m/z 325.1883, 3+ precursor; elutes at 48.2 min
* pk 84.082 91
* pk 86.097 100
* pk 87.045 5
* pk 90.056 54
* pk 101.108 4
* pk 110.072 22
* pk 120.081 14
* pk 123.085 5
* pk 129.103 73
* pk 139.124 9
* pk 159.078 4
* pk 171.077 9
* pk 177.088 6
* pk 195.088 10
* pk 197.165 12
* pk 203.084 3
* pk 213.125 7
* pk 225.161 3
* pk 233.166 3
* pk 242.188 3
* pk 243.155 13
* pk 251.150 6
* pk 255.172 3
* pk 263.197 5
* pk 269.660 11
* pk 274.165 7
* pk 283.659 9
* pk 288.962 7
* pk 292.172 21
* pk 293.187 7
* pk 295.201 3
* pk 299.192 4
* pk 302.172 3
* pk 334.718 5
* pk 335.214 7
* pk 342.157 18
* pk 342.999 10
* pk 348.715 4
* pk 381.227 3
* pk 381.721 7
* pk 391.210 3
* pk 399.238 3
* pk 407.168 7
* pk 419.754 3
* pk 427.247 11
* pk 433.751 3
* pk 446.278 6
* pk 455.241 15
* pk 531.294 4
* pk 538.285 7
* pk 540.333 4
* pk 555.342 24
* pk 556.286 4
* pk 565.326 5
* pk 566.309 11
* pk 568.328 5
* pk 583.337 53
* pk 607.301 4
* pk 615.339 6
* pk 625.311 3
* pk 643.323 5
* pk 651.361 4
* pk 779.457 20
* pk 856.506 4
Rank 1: KLFGHLTSA
ID confidence: 99%
Molecular formula: C45H72N12O12
Mass error: +3.9 ppm
Explained intensity: 64%
Bonds covered: 6 of 8
Taxon: Homo sapiens
Identified fragments: {"90.056": "y1", "177.088": "y2", "242.188": "b2", "446.278": "b4", "583.337": "b5", "292.172": "b5++", "348.715": "b6++", "399.238": "b7++", "159.078": "y2-H2O", "225.161": "b2-NH3", "565.326": "b5-H2O", "566.309": "b5-NH3", "283.659": "b5-NH3++", "779.457": "b7-H2O", "433.751": "b8-H2O++", "101.108": "a1", "555.342": "a5", "195.088": "internal-GH", "251.150": "internal-HL", "302.172": "internal-LTS", "342.157": "internal-FGH", "455.241": "internal-LFGH", "84.082": "imm(K-NH3)", "86.097": "imm(L/I)", "110.072": "imm(H)", "120.081": "imm(F)"}

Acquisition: The sample comes from Homo sapiens. The sample: extract: MHC class I immunoprecipitated peptides. The peptides under study were measured in the absence of a protease digestion step. Note that the instrument was orbitrap.